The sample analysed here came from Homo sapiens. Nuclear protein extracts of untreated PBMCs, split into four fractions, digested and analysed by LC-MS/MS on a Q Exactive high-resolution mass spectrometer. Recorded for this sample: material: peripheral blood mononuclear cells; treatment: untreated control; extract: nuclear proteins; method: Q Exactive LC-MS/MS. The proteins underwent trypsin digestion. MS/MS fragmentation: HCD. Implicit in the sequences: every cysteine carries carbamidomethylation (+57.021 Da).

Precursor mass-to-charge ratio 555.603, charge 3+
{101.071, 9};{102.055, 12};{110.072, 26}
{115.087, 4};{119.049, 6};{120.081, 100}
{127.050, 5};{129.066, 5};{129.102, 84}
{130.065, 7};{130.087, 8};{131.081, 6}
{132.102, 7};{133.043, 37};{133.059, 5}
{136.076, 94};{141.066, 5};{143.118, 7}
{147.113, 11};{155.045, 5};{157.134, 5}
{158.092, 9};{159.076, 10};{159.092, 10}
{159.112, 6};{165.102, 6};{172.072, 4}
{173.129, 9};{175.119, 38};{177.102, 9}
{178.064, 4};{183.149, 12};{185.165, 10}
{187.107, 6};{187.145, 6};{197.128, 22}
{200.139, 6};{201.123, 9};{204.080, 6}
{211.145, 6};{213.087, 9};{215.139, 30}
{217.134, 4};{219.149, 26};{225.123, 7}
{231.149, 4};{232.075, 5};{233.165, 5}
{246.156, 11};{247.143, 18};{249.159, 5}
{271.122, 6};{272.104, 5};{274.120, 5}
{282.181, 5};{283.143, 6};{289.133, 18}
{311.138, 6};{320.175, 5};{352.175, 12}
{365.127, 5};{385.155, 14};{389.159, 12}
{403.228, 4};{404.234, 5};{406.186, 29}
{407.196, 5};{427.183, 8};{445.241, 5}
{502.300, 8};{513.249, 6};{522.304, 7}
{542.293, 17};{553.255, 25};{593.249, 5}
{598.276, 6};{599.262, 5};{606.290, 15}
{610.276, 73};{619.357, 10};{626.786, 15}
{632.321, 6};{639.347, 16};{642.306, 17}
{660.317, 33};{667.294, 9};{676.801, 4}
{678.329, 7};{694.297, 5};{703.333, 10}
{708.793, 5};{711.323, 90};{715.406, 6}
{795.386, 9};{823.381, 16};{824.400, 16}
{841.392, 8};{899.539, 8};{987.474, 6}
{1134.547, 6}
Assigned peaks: a1 at 102.06, Imm-F at 120.08, int TG-CO at 131.08, Imm-C(cam) at 133.04, Imm-Y at 136.08, int TG-H2O at 141.07, y1-NH3 at 158.09, int TG at 159.08, y1 at 175.12, int CA-CO at 204.08, a2 at 215.14, b2-H2O at 225.12, int CA at 232.08, y2 at 246.16, int LC at 274.12, int FY-CO at 283.14, int CK at 289.13, int FY at 311.14, int GFC at 365.13, b3-H2O at 385.16, y3-NH3 at 389.16, y3 at 406.19, b4-H2O at 513.25, y4 at 553.26, y5-NH3 at 593.25, int CKFY at 599.26, y5 at 610.28, b5-H2O at 660.32, b5 at 678.33, y6-NH3 at 694.30, y6 at 711.32, b6-H2O at 823.38, b6 at 841.39, y8 at 987.47, y9 at 1134.55
Assignment: ELCKFYITGFCAR
How sure: 99%
Other possibilities: none
Molecular formula: C75H113N19O20S2
Theoretical neutral mass: 1663.7851 Da
Protein match: Zinc finger CCCH domain-containing protein 4 (ZC3H4, Q9UPT8)
Position in protein: 423-435
Neutral mass: 1663.787 Da
Order taken from the database: E1-K4